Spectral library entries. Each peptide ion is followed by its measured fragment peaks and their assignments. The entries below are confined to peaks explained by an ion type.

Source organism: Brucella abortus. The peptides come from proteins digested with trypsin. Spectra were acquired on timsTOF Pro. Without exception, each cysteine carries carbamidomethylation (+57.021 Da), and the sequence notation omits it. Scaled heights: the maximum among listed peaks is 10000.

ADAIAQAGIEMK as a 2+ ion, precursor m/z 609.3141
{240.099, 662} "b3-H2O"
{258.109, 3445} "b3"
{343.197, 1311} "a4"
{353.177, 924} "b4-H2O"
{371.189, 2197} "b4"
{407.197, 2983} "y3"
{570.286, 1686} "b6"
{577.298, 712} "y5"
{648.339, 5293} "y6"
{776.389, 2659} "y7"
{847.436, 10000} "y8"
{960.510, 4482} "y9"
{1031.565, 824} "y10"
Posterior probability: 0.99